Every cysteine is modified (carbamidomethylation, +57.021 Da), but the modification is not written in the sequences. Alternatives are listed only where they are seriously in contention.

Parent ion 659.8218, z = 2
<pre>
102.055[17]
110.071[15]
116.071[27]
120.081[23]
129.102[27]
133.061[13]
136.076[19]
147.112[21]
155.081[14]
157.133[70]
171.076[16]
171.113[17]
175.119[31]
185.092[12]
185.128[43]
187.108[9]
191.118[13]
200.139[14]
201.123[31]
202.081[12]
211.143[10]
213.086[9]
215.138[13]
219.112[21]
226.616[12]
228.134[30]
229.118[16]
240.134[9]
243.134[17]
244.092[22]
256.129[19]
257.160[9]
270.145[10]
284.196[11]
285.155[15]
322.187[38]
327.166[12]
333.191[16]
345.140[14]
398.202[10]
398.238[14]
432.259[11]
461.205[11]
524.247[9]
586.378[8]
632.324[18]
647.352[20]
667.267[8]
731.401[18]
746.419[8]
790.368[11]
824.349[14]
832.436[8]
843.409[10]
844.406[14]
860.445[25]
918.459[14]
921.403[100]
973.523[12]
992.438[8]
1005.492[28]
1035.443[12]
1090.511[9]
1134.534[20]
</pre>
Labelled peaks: y1+ +R (175.119); y2+ +F (322.187); y4+ +SD (524.247); y7+ +NAD (824.349); y8+ +P (921.403); y8++ (461.205); y9+ +N (1035.443); b2+ +LG (171.113); b3+ +L (284.196); b4+ +N (398.238); GLN internal (285.155); imm(F) (120.081)
Proposed sequence: LGLNPNADSDFR, probability 0.99
Molecular formula: C56H87N17O20
Calculated monoisotopic mass: 1317.6313 Da
Mass error: -1.7 ppm
Explained intensity: 25%
Bonds covered: 7 of 11
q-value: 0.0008
Protein match: Exportin-T (XPOT, O43592)
Species: Homo sapiens
Cleavage: one end was not made by the enzyme

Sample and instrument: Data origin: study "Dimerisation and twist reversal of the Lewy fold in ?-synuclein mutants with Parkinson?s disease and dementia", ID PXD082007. Organism of origin: Homo sapiens. Conditions of this sample: material: brain; extract: sarkosyl-insoluble fraction; clinical group: Parkinson's disease; method: label-free LC-MS/MS, Q Exactive Plus. The digest was prepared with trypsin. Fragmentation method: HCD.